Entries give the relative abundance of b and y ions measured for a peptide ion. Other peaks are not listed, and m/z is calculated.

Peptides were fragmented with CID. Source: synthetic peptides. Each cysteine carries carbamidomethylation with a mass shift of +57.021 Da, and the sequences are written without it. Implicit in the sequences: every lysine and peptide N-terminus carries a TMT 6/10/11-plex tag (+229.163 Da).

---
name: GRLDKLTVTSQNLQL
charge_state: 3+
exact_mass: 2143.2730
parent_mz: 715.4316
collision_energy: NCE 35
peaks:
  - [943.067, 100, "b13++"]
  - [886.525, 68, "b12++"]
  - [829.504, 23, "b11++"]
  - [929.552, 23, "y14++"]
  - [336.206, 13, "b4++"]
  - [1007.096, 13, "b14++"]
  - [621.900, 6, "b7++"]
  - [765.474, 6, "b10++"]
  - [803.426, 6, "y7"]
  - [571.377, 3, "b6++"]
  - [721.958, 3, "b9++"]

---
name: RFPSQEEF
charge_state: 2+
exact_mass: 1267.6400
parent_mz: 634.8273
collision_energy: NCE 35
peaks:
  - [552.230, 100, "y4"]
  - [487.766, 42, "b6++"]
  - [423.245, 8, "b5++"]
  - [386.271, 7, "b1"]
  - [736.315, 6, "y6"]
  - [533.340, 5, "b2"]
  - [883.383, 5, "y7"]
  - [974.526, 5, "b6"]
  - [845.483, 4, "b5"]
  - [1103.568, 3, "b7"]
  - [359.216, 2, "b4++"]
  - [717.424, 2, "b4"]
  - [295.129, 1, "y2"]
  - [424.171, 1, "y3"]

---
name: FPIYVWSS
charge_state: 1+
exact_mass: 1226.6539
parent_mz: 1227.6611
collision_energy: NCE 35
peaks:
  - [849.507, 100, "b5"]
  - [750.439, 81, "b4"]
  - [1035.587, 58, "b6"]
  - [1122.619, 43, "b7"]
  - [587.375, 22, "b3"]
  - [851.430, 15, "y7"]
  - [377.239, 12, "b1"]
  - [474.291, 4, "b2"]

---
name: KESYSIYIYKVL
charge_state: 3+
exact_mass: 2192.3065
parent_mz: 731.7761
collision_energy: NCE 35
peaks:
  - [665.376, 100, "b7++"]
  - [527.303, 48, "b5++"]
  - [583.845, 43, "b6++"]
  - [751.492, 38, "y4"]
  - [588.428, 30, "y3"]
  - [1027.639, 23, "y6"]
  - [864.576, 22, "y5"]
  - [721.918, 18, "b8++"]
  - [483.787, 12, "b4++"]
  - [803.503, 12, "b3"]
  - [358.739, 7, "b2++"]
  - [402.255, 7, "b3++"]
  - [587.428, 5, "b1"]
  - [1053.598, 5, "b5"]
  - [1166.682, 5, "b6"]
  - [695.913, 2, "y9++"]
  - [716.471, 2, "b2"]
  - [966.566, 2, "b4"]
  - [982.079, 2, "b10++"]
  - [1140.723, 2, "y7"]
  - [1227.755, 2, "y8"]
  - [1329.745, 2, "b7"]
  - [294.718, 1, "y3++"]
  - [514.323, 1, "y6++"]
  - [1031.613, 1, "b11++"]
  - [1442.830, 1, "b8"]
  - [1477.850, 1, "y10"]

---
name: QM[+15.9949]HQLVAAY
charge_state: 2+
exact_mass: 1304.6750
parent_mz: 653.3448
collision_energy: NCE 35
peaks:
  - [527.289, 100, "b7++"]
  - [562.808, 76, "b8++"]
  - [491.771, 66, "b6++"]
  - [442.237, 37, "b5++"]
  - [385.694, 21, "b4++"]
  - [883.466, 5, "b5"]
  - [642.323, 4, "b3"]
  - [770.382, 4, "b4"]
  - [982.534, 4, "b6"]
  - [253.118, 1, "y2"]
  - [423.224, 1, "y4"]